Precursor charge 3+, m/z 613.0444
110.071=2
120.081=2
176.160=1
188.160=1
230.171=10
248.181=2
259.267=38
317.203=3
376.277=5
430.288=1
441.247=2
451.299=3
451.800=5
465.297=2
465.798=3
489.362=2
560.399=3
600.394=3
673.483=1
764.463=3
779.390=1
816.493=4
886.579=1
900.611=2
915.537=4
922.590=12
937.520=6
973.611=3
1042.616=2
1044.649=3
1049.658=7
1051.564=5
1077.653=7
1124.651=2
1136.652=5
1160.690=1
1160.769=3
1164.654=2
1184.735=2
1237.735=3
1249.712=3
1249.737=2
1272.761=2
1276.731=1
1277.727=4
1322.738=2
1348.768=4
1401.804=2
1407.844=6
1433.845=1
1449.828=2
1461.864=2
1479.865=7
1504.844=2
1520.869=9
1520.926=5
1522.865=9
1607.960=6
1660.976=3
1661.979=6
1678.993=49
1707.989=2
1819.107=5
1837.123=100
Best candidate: [+229.1629]-SIGLISDNLLALK[+229.1629], carrying a sodium ion in place of a proton (+21.982 Da) at an undetermined site, 0.40
Matched peaks:
110.071=2 ?
120.081=2 ?
176.160=1 ?
188.160=1 ?
230.171=10 tag ion
248.181=2 ?
259.267=38 ?
317.203=3 b1
376.277=5 y1
430.288=1 b2
441.247=2 ?
451.299=3 ?
451.800=5 ?
465.297=2 ?
465.798=3 ?
489.362=2 y2
560.399=3 y3
600.394=3 b4
673.483=1 y4
764.463=3 ?
779.390=1 ?
816.493=4 ?
886.579=1 ?
900.611=2 y6
915.537=4 ?
922.590=12 ?
937.520=6 b7
973.611=3 ?
1042.616=2 ?
1044.649=3 ?
1049.658=7 ?
1051.564=5 b8
1077.653=7 ?
1124.651=2 y8
1136.652=5 a9
1160.690=1 ?
1160.769=3 ?
1164.654=2 b9
1184.735=2 ?
1237.735=3 y9
1249.712=3 ?
1249.737=2 a10
1272.761=2 ?
1276.731=1 ?
1277.727=4 b10
1322.738=2 ?
1348.768=4 b11
1401.804=2 ?
1407.844=6 y11
1433.845=1 ?
1449.828=2 ?
1461.864=2 b12
1479.865=7 ?
1504.844=2 ?
1520.869=9 ?
1520.926=5 y12
1522.865=9 ?
1607.960=6 ?
1660.976=3 ?
1661.979=6 ?
1678.993=49 ?
1707.989=2 ?
1819.107=5 ?
1837.123=100 prec

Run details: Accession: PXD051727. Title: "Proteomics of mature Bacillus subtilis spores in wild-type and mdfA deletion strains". The sample was obtained from Bacillus subtilis PY79. Conditions of this sample: strain: PY79; material: mature spores; extract: high pH reversed-phase peptide fraction; fraction: 7. Enzyme used for proteolysis: trypsin. The peptides were measured on Orbitrap Fusion.